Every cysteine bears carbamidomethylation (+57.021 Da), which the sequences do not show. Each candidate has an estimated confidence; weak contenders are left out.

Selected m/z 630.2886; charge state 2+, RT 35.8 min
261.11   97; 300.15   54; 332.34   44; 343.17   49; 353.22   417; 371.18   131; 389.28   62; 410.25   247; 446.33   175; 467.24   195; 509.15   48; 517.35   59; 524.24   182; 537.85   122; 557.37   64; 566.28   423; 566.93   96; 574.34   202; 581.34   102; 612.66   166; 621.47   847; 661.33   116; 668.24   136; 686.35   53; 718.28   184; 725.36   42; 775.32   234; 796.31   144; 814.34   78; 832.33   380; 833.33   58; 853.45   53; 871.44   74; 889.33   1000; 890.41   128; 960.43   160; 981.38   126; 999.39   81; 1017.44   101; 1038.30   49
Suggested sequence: (pyro)-QKGYGGDYFNK
Certainty: 90%
Molecular formula: C58H78N14O18 | Monoisotopic mass: 1258.5619 Da | Protein: Retrovirus-related Pol polyprotein from transposon 17.6 (pol_1878, A0A8X6SEE7) | Taxon: Trichonephila clavipes
Labelled peaks: precursor-H2O++ (621.47), b6+ (574.34), y5-H2O+ (668.24), b9-H2O+ (981.38), a7+ (661.33), y2+ (261.11), b9+ (999.39), b5+ (517.35), y5+ (686.35), y6-H2O+ (725.36)

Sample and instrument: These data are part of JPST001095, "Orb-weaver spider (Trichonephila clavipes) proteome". The specimen is from Trichonephila clavipes. Experimental condition: material: dragline silk. The proteins had been digested by trypsin. Acquired on LTQ Orbitrap. Fragment m/z values are accurate only to about 0.5.